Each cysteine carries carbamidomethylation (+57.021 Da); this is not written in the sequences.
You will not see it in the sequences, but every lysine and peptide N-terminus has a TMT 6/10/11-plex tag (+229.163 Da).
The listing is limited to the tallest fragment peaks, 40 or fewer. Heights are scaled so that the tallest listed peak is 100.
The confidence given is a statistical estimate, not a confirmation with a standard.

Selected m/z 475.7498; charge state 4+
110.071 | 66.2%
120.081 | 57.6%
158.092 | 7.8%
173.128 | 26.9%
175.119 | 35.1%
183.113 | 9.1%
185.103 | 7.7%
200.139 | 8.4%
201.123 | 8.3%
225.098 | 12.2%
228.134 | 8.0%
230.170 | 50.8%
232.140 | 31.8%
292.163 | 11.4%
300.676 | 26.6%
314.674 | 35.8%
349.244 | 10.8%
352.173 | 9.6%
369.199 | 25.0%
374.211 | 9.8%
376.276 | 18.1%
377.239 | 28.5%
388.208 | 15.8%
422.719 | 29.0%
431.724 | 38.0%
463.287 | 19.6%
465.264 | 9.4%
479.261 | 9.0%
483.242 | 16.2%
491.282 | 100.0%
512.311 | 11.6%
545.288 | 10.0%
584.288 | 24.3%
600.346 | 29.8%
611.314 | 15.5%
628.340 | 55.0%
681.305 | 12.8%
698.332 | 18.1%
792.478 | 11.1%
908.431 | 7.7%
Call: FNHFSLNLNTNHGR, probability 99%
Monoisotopic mass: 1898.9703 Da | Matched intensity: 88% | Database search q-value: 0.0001
Peaks accounted for: 175.119 [y1], 232.140 [y2], 369.199 [y3], 185.103 [y3(2+)], 483.242 [y4], 584.288 [y5], 698.332 [y6], 377.239 [b1], 491.282 [b2], 628.340 [b3], 314.674 [b3(2+)], 388.208 [b4(2+)], 431.724 [b5(2+)], 545.288 [b7(2+)], 158.092 [y1-NH3], 352.173 [y3-NH3], 681.305 [y6-NH3], 908.431 [y8-NH3], 611.314 [b3-NH3], 422.719 [b5-H2O(2+)], 479.261 [b6-H2O(2+)], 349.244 [a1], 463.287 [a2], 600.346 [a3], 173.128 [int(SL-CO)], 183.113 [int(SL-H2O)], 200.139 [int(LN-CO)], 201.123 [int(SL)], 228.134 [int(LN)], 110.071 [imm(H)], 120.081 [imm(F)], 230.170 [intact tag]

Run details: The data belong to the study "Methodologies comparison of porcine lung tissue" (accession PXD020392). The sample was obtained from Sus scrofa domesticus. Sample details: material: lung tissue; tmt mix: control and hydrogen sulfide inhalation lung samples; fraction: fraction 4. The protease here was trypsin. Recorded with HCD fragmentation (instrument: Orbitrap Fusion Lumos).